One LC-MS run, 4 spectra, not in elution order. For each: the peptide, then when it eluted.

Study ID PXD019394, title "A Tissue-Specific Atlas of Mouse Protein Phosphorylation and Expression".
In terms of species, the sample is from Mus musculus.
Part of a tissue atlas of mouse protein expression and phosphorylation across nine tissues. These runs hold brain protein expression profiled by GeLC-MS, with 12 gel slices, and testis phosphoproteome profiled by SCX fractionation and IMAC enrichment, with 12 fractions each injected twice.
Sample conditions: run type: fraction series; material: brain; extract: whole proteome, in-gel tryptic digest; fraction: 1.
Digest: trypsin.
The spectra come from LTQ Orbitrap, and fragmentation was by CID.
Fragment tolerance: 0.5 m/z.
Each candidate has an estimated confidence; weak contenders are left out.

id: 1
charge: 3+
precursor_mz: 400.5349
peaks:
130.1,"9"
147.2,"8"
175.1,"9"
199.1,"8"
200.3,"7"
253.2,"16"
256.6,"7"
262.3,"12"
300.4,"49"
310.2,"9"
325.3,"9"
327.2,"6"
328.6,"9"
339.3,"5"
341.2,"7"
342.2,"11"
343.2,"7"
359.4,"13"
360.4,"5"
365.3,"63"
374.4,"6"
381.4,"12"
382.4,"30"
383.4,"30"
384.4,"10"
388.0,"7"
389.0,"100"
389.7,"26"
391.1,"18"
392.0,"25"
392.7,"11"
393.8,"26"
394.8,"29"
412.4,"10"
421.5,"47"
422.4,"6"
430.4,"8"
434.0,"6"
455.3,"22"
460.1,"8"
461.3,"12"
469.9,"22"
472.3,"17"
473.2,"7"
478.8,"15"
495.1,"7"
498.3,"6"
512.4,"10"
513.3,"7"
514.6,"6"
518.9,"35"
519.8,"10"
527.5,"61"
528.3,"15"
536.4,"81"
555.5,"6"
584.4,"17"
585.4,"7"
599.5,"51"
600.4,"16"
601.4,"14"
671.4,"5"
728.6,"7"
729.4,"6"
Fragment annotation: 147.2 = y(1)+ | 262.3 = y(2)+ | 512.4 = y(4)+ | 599.5 = y(5)+ | 300.4 = y(5)++ | 728.6 = y(6)+ | 421.5 = y(7)++ | 478.8 = y(8)++ | 536.4 = y(9)++ | 359.4 = b(3)+ | 472.3 = b(4)+ | 527.5 = b(9)++ | 341.2 = b(3)-H2O+ | 342.2 = b(3)-NH3+ | 455.3 = b(4)-NH3+ | 469.9 = b(8)++ or y(8)-H2O++ | 394.8 = precursor-H2O+++ | 473.2 = b(4)+ isotope | 600.4 = y(5)+ isotope
Proposed peptides:
#1 KDDIESLHDK, confident
Retention time: 25.7 min

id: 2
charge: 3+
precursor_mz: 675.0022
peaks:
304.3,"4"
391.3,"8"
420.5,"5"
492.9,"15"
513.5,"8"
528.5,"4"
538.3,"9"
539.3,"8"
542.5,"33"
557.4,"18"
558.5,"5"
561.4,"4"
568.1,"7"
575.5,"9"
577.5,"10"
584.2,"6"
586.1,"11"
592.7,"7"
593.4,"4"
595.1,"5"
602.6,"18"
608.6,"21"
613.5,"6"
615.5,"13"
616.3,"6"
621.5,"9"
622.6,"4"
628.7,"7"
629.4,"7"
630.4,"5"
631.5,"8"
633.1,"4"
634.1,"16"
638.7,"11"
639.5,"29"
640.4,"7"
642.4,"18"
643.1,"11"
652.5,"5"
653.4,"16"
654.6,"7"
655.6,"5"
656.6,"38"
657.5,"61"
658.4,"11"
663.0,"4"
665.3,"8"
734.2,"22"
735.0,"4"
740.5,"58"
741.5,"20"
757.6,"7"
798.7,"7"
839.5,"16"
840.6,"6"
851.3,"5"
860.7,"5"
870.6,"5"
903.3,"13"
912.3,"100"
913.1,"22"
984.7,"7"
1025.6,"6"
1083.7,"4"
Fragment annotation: 304.3 = y(2)+ | 391.3 = y(3)+ | 538.3 = y(4)+ | 653.4 = y(5)+ | 740.5 = y(6)+ | 839.5 = y(7)+ | 1025.6 = y(8)+ | 513.5 = y(8)++ | 577.5 = y(9)++ | 634.1 = y(10)++ | 734.2 = y(12)++ | 912.3 = y(16)++ | 557.4 = b(6)+ | 757.6 = b(8)+ | 870.6 = b(9)+ | 642.4 = b(12)++ | 860.7 = b(16)++ | 558.5 = b(6)+ isotope | 654.6 = y(5)+ isotope | 741.5 = y(6)+ isotope | 840.6 = y(7)+ isotope
Proposed peptides:
#1 TVPAGMTVIQWVSDFSER, confident
Retention time: 88.3 min

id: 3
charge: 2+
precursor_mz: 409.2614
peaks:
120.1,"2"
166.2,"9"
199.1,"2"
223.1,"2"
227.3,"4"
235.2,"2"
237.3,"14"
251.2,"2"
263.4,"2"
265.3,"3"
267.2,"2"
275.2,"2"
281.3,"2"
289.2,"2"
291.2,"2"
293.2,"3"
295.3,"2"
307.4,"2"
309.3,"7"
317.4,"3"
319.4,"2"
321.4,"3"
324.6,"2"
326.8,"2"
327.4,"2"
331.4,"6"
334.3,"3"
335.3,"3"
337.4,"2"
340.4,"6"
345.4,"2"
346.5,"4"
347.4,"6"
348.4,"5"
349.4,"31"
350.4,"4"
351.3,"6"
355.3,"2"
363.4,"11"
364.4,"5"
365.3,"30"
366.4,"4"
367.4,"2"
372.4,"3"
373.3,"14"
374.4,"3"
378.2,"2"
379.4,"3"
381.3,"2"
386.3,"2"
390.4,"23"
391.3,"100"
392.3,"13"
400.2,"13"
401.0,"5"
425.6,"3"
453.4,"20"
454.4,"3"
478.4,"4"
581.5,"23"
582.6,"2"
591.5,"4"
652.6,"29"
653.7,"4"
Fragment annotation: 166.2 = y(1)+ | 237.3 = y(2)+ | 365.3 = y(3)+ | 478.4 = y(4)+ | 591.5 = y(5)+ | 227.3 = b(2)+ | 340.4 = b(3)+ | 453.4 = b(4)+ | 581.5 = b(5)+ | 652.6 = b(6)+ | 400.2 = precursor-H2O++ | 366.4 = y(3)+ isotope | 454.4 = b(4)+ isotope | 582.6 = b(5)+ isotope | 653.7 = b(6)+ isotope
Proposed peptides:
#1 LLLIQAF, confident
Retention time: 82.1 min

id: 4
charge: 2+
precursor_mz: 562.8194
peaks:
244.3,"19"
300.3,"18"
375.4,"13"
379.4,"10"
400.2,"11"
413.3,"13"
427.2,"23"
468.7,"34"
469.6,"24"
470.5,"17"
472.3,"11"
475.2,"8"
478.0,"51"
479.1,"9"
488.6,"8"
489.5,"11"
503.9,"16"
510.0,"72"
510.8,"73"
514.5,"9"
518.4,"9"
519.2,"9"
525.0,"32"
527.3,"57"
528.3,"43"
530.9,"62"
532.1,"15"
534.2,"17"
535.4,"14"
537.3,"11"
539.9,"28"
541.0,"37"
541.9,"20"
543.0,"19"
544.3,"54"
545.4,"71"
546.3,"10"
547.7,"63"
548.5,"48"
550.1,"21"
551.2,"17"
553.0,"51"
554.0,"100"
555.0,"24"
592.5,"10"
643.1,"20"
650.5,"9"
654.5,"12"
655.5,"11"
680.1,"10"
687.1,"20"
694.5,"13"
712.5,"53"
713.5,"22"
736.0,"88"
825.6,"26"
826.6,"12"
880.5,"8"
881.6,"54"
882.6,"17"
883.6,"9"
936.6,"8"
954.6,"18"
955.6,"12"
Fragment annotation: 244.3 = y(2)+ | 527.3 = y(5)+ | 712.5 = y(7)+ | 825.6 = y(8)+ | 954.6 = y(9)+ | 478.0 = y(9)++ | 300.3 = b(3)+ | 413.3 = b(4)+ | 881.6 = b(9)+ | 694.5 = y(7)-H2O+ | 936.6 = y(9)-H2O+ | 554.0 = precursor-H2O++ | 713.5 = y(7)+ isotope | 826.6 = y(8)+ isotope | 882.6 = b(9)+ isotope | 955.6 = y(9)+ isotope
Proposed peptides:
#1 AVELGKGPEPK, confident
Retention time: 31.8 min